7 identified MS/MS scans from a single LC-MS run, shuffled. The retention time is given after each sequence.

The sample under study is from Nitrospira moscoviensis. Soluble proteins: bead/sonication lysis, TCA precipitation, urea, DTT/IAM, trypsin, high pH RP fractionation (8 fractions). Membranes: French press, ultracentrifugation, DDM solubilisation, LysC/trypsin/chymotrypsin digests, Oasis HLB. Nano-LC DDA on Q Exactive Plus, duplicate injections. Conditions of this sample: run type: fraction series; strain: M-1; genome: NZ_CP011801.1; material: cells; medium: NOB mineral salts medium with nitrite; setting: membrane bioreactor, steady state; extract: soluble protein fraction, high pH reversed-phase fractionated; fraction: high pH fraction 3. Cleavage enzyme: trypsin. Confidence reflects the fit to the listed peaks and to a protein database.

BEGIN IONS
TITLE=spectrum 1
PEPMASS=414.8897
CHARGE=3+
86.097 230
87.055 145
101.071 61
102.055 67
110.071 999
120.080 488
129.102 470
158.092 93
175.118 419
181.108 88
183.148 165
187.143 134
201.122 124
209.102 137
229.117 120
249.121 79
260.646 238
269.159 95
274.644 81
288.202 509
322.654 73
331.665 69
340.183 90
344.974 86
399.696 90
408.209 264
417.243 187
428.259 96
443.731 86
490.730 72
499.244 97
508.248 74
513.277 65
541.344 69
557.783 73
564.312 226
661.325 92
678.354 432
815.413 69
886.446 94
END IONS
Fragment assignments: 175.118 y(1)+ | 288.202 y(2)+ | 417.243 y(3)+ | 564.312 y(4)+ | 678.354 y(5)+ | 815.413 y(6)+ | 408.209 y(6)++ | 886.446 y(7)+ | 443.731 y(7)++ | 508.248 y(8)++ | 557.783 y(9)++ | 158.092 y(1)-NH3+ | 661.325 y(5)-NH3+ | 399.696 y(6)-NH3++ | 499.244 y(8)-H2O++ | 274.644 b(5)-NH3++ | 331.665 b(6)-NH3++ | 181.108 int(AH-CO) | 201.122 int(VE-CO) | 209.102 int(AH) | 229.117 int(VE) | 86.097 immonium L/I | 87.055 immonium N | 102.055 immonium E | 110.071 immonium H | 120.080 immonium F
First choice: KVEAHNFEIR
ID confidence: 99%
Recorded at 18.7 min

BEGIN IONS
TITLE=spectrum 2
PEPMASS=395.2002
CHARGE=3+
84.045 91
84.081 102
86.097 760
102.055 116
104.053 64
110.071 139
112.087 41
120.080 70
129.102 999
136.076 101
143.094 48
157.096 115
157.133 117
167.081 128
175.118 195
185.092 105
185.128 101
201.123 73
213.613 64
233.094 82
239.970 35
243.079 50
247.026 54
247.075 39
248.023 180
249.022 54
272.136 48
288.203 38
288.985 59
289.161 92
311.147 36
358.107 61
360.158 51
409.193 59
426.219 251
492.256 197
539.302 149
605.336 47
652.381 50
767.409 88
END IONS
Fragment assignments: 175.118 y(1)+ | 289.161 y(2)+ | 426.219 y(3)+ | 213.613 y(3)++ | 539.302 y(4)+ | 652.381 y(5)+ | 767.409 y(6)+ | 157.096 b(2)+ | 272.136 y(2)-NH3+ | 409.193 y(3)-NH3+ | 129.102 a(2)+ | 247.075 int(MD) | 360.158 int(VEM) | 84.045 immonium E-H2O | 86.097 immonium L/I | 102.055 immonium E | 104.053 immonium M | 110.071 immonium H | 112.087 immonium R-NH3
First choice: GVEMDLLHNR
ID confidence: 99%
Recorded at 41.2 min

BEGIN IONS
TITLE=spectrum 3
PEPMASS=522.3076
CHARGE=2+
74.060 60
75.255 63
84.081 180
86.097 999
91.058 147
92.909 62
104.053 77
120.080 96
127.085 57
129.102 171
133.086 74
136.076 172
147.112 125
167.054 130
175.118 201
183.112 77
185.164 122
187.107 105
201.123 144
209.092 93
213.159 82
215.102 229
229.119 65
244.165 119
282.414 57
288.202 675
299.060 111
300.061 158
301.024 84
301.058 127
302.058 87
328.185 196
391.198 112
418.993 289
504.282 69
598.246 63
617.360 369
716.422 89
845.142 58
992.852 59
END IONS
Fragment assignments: 175.118 y(1)+ | 288.202 y(2)+ | 617.360 y(5)+ | 716.422 y(6)+ | 215.102 b(2)+ | 328.185 b(3)+ | 187.107 a(2)+ | 185.164 int(LV-CO) | 201.123 int(DL-CO) | 213.159 int(LV) | 229.119 int(DL) | 74.060 immonium T | 86.097 immonium L/I
First choice: VDLVLTDIR
ID confidence: 99%
Recorded at 62.6 min

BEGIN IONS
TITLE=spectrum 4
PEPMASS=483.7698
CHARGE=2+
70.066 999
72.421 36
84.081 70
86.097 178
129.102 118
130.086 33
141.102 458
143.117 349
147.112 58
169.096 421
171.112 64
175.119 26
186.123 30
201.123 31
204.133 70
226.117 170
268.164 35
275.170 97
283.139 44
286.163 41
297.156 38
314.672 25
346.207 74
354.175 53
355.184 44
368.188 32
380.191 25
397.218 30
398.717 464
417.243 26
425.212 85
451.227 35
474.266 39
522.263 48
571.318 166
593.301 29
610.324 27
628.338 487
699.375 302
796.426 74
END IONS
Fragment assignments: 147.112 y(1)+ | 204.133 y(2)+ | 275.170 y(3)+ | 346.207 y(4)+ | 417.243 y(5)+ | 474.266 y(6)+ | 571.318 y(7)+ | 286.163 y(7)++ | 628.338 y(8)+ | 314.672 y(8)++ | 699.375 y(9)+ | 796.426 y(10)+ | 398.717 y(10)++ | 171.112 b(2)+ | 268.164 b(3)+ | 129.102 y(1)-H2O+ | 130.086 y(1)-NH3+ | 186.123 y(2)-H2O+ | 143.117 a(2)+ | 141.102 int(PA-CO) | 169.096 int(PA) | 226.117 int(PAG) | 283.139 int(AGPG) | 297.156 int(PGAA) | 368.188 int(PGAAA) | 380.191 int(PAGPG) | 425.212 int(PGAAAG) | 451.227 int(PAGPGA) | 70.066 immonium P | 84.081 immonium K-NH3 | 86.097 immonium L/I
First choice: GLPAGPGAAAGK
ID confidence: 99%
Recorded at 21.9 min

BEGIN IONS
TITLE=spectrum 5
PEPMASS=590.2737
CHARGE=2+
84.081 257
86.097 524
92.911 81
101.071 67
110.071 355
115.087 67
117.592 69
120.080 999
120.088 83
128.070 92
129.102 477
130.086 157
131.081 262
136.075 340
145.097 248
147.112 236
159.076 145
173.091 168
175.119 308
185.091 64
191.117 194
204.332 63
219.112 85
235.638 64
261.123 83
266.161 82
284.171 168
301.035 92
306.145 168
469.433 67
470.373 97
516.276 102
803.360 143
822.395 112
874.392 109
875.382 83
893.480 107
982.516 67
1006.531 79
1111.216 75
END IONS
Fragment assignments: 147.112 y(1)+ | 284.171 y(2)+ | 803.360 y(7)+ | 874.392 y(8)+ | 159.076 b(2)+ | 306.145 b(3)+ | 129.102 y(1)-H2O+ | 130.086 y(1)-NH3+ | 266.161 y(2)-H2O+ | 131.081 a(2)+ | 84.081 immonium K-NH3 | 110.071 immonium H | 120.080 immonium F
First choice: SAFAGFDAEHK
ID confidence: 99%
Recorded at 30.4 min

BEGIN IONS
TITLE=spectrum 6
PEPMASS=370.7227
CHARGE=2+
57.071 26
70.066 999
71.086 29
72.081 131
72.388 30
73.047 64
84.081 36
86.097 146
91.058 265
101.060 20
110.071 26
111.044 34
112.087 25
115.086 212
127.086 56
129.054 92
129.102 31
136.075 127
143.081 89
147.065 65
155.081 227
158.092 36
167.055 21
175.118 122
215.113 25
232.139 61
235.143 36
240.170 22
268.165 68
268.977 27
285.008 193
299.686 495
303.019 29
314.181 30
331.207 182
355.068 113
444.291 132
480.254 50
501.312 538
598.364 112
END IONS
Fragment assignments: 175.118 y(1)+ | 232.139 y(2)+ | 331.207 y(3)+ | 444.291 y(4)+ | 501.312 y(5)+ | 598.364 y(6)+ | 299.686 y(6)++ | 143.081 b(2)+ | 158.092 y(1)-NH3+ | 215.113 y(2)-NH3+ | 314.181 y(3)-NH3+ | 115.086 a(2)+ | 127.086 int(PG-CO) | 155.081 int(PG) | 268.165 int(PGI) | 70.066 immonium P | 72.081 immonium V | 86.097 immonium L/I | 112.087 immonium R-NH3
First choice: AAPGIVGR
ID confidence: 99%
Recorded at 15.0 min

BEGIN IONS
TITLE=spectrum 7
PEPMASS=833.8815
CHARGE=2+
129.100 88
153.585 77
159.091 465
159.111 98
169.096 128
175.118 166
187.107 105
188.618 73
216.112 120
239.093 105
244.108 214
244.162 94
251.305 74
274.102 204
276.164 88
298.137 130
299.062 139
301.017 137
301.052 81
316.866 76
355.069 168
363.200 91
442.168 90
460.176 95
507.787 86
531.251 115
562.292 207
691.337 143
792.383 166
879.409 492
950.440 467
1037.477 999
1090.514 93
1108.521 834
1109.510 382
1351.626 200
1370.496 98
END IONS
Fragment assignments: 175.118 y(1)+ | 276.164 y(2)+ | 363.200 y(3)+ | 562.292 y(5)+ | 691.337 y(6)+ | 792.383 y(7)+ | 879.409 y(8)+ | 950.440 y(9)+ | 1037.477 y(10)+ | 1108.521 y(11)+ | 1351.626 y(13)+ | 187.107 b(2)+ | 1090.514 y(11)-H2O+ | 169.096 b(2)-H2O+ | 298.137 b(3)-H2O+ | 159.111 a(2)+ | 216.112 int(GW-CO) | 244.108 int(GW) | 274.102 int(SEG) | 159.091 immonium W
First choice: VSEGWASASTEAQSTR
ID confidence: 99%
Recorded at 39.1 min